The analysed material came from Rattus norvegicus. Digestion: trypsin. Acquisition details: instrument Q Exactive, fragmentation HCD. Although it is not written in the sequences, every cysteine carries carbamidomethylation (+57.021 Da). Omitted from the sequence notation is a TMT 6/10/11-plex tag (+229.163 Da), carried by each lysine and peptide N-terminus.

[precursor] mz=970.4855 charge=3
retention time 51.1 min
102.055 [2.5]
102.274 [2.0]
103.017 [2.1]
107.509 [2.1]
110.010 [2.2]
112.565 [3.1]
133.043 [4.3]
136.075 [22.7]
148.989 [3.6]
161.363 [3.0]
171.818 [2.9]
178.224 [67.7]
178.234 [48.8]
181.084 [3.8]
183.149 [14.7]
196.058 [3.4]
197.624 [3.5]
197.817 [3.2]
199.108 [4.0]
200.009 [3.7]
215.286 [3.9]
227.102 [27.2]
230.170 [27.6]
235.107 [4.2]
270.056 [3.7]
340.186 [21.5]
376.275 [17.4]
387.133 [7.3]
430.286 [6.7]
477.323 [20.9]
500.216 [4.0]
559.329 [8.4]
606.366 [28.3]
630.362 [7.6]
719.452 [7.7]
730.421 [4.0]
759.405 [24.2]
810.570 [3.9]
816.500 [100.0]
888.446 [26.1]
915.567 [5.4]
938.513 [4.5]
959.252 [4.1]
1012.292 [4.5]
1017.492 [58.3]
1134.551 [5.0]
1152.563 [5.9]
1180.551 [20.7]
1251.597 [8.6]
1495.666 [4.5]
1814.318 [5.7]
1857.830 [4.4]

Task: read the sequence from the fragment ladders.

Since the precursor at m/z 970.4855 has charge 3+, its neutral mass is 2908.435 Da.

Beginning at water plus a proton (19.018), read the y ions from the C-terminus:
y1 376.275: +357.257 = K(+229.16)
y2 477.323: +101.048 = T
y3 606.366: +129.043 = E
y4 719.452: +113.086 = L/I
y5 816.500: +97.048 = P
y6 915.567: +99.067 = V
From the final y ion to the whole peptide (MH+): 1993.87 = a stretch that the mass alone does not identify

b ions read from the N-terminal end; the starting point is a proton (1.007):
b2 430.286: +429.279 = a gap that fits L/I + S, or T + V, after taking off the terminal +229.16 (order open)
b3 559.329: +129.043 = E
b4 630.362: +71.033 = A
b5 759.405: +129.043 = E
b6 888.446: +129.041 = E
b7 1017.492: +129.046 = E
b8 1180.551: +163.059 = Y
b9 1251.597: +71.046 = A
b11 1495.666: +244.069 = a gap that fits D + E, or M(+15.99) + P (order open)

From b 1495.666, y 915.567 and the neutral mass: 499.22 = a stretch that the mass alone does not identify

Reading, N- to C-terminus: {429.279}EAEEEYA{244.069}{499.22}VPLETK (unresolved stretches are given as masses). L = Leu or Ile.

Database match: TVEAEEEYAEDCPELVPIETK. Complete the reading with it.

429.279 = [TMT6plex]-TV (calculated 429.279)
244.069 = ED (calculated 244.070)
499.22 = C[Carbamidomethyl]PEL (calculated 499.210)
The peptide's calculated mass is 2908.431 Da.

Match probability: 99%
Labelled peaks: {"y5": 816.500, "b7": 1017.492, "y3": 606.366, "whole tag": 230.170, "PE internal": 227.102, "b6": 888.446, "b5": 759.405, "imm. Y": 136.075, "PEL internal": 340.186, "y2": 477.323, "b8": 1180.551, "y1": 376.275, "b9": 1251.597, "b3": 559.329, "y4": 719.452, "b4": 630.362, "CPE internal": 387.133, "b2": 430.286, "a8": 1152.563, "y6": 915.567, "b11": 1495.666, "imm. C(cam)": 133.043, "YA internal": 235.107, "CPEL internal": 500.216, "PE-CO internal": 199.108, "imm. E": 102.055}